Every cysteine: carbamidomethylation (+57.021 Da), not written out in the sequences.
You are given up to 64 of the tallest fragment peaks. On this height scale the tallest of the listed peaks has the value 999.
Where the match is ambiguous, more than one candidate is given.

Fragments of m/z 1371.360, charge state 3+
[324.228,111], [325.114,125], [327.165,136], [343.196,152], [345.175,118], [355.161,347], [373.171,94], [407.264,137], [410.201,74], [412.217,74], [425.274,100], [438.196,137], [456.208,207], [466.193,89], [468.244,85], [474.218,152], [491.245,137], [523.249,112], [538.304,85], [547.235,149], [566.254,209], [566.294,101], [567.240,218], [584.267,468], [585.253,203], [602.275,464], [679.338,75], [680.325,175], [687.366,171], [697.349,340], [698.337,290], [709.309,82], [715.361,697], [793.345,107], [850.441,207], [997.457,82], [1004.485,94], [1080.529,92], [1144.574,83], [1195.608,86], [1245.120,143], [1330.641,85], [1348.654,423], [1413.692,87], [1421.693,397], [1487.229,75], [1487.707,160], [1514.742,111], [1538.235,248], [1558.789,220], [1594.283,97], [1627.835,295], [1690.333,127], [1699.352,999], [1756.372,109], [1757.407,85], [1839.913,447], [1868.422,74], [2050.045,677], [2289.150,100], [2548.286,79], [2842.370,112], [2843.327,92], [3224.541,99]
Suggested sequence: N(+0.98)GSITQIPILTMPNDDITHPIPDLTGYITEGQVYIDR
Est. probability: 90%
PTMs: deamidation on N1 | Formula: C182H287N45O61S | Calculated mass: 4111.0460 Da | Backbone bonds with an ion: 16 of 36 | Organism: Sparus aurata
Peak annotations:
1699.35 → y30^2+
715.36 → b7
2050.05 → y18
584.27 → b6-H2O
602.28 → b6
1839.91 → y16
1421.69 → y25^2+
355.16 → b4-H2O
697.35 → b7-H2O
1627.84 → y14
698.34 → b7-NH3
1558.79 → b29-NH3^2+
456.21 → b5-H2O
850.44 → y7
585.25 → b6-NH3
687.37 → a7
343.20 → int(ITQ)
474.22 → b5
491.25 → int(VYID)
1690.33 → y30-H2O^2+
345.18 → a4
2842.37 → y25
324.23 → int(IPI)
1514.74 → y13
566.29 → y4
425.27 → int(PILT)
1594.28 → y28^2+
373.17 → b4
1080.53 → y9
1413.69 → y12
1144.57 → y20^2+
1487.23 → y26^2+

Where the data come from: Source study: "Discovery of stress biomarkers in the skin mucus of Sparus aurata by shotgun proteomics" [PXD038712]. This sample is of Sparus aurata origin. Experimental condition: material: skin mucus; treatment: hypoxia. Digest: trypsin. Recorded on Q Exactive.